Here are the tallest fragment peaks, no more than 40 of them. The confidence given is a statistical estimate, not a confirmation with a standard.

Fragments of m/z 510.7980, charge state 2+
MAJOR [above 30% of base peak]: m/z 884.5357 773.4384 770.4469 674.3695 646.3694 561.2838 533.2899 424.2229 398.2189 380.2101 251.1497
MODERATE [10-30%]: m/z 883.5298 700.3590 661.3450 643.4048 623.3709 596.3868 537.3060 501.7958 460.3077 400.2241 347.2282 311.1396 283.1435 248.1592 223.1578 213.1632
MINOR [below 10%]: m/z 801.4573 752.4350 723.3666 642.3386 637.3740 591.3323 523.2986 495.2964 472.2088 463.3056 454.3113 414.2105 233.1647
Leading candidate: HIFYLVTK [secure, 99%]
PTMs: none
Formula: C51H77N11O11
Theoretical neutral mass: 1019.5804 Da
Precursor error: +1.0 ppm
Cleavages seen: 6 of 7
Neutral mass: 1019.581 Da
Peak annotations:
mz,ion
223.1578,a2+
248.1592,y2+
251.1497,b2+
283.1435,int FY-CO
311.1396,int FY
347.2282,y3+
380.2101,b3-H2O+
398.2189,b3+
424.2229,int IFY
460.3077,y4+
501.7958,precursor-H2O++
533.2899,a4+
537.3060,int IFYL
561.2838,b4+
623.3709,y5+
646.3694,a5+
674.3695,b5+
752.4350,y6-H2O+
770.4469,y6+
773.4384,b6+
883.5298,y7+

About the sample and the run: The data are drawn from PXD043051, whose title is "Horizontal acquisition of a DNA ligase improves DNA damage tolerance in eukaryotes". The analysed material came from Adineta vaga. Sample conditions: material: whole animal soluble protein extract. enzyme=trypsin. Acquisition was done on timsTOF Pro.